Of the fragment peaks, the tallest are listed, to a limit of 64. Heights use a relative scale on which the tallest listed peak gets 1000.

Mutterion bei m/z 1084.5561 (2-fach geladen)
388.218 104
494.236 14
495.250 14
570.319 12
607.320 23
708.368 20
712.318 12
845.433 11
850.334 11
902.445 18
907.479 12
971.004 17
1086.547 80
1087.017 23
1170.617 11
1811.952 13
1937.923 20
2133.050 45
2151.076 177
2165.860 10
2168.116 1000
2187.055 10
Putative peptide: NLEHLTHGGYVESTTLQIR [90%]
Formula: C94H150N28O31
Calculated monoisotopic mass: 2167.1022 Da
Explained intensity: 67%
Bonds covered: 7 of 18
Organism: Homo sapiens
Measured neutral mass: 2167.098 Da
Fragment matches:
- b4, 494.236
- b5, 607.320
- b6, 708.368
- b7, 845.433
- b8, 902.445
- y17²⁺, 971.004
- y16, 1811.952
- precursor, 2168.116

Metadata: Organism: Homo sapiens. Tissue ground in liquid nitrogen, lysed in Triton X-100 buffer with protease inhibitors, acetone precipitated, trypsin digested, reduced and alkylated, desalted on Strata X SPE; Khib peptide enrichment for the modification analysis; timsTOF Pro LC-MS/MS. Proteins were subjected to digestion with trypsin. Run on timsTOF Pro. These are deconvoluted peaks, so an ion of higher charge, the precursor included, can appear at its 1+ m/z.